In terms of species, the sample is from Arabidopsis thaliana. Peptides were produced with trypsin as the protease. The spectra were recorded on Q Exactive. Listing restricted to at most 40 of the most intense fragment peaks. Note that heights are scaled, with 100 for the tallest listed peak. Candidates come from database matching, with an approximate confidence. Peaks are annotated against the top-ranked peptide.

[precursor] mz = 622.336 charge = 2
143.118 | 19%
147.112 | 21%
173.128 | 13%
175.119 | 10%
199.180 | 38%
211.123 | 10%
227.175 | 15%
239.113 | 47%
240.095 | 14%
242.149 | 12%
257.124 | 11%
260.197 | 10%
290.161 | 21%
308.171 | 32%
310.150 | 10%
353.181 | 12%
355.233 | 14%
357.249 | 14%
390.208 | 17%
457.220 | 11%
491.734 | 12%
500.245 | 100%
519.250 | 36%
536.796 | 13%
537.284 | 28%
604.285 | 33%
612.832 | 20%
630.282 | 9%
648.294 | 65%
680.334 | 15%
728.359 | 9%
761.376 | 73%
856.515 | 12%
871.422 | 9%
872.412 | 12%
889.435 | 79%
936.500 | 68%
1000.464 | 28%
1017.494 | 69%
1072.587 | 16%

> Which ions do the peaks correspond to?
175.119 is y1 +R | 390.208 is y3 +QS | 519.250 is y4 +E | 648.294 is y5 +E | 761.376 is y6 +L | 889.435 is y7 +Q | 1017.494 is y8 +Q | 227.175 is b2 +LL | 355.233 is b3 +Q | 630.282 is y5-H2O | 871.422 is y7-H2O | 872.412 is y7-NH3 | 1000.464 is y8-NH3 | 500.245 is y8-H2O^2+ | 199.180 is a2 | 242.149 is internal LQ | 257.124 is internal QQ

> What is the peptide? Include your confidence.
* LLQQLEEQSR - confident, 99%

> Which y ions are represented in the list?
y1, y3, y4, y5, y6, y7 and y8.

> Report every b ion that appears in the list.
b2 and b3.

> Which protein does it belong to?
RNA cytidine acetyltransferase 1 (At1g10490, Q9XIK4), residues 426 to 435; number of other genes with the same peptide: 2.

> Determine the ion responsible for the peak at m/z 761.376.
m/z 761.376: y6, the last 6 residues (LEEQSR), charge 1+.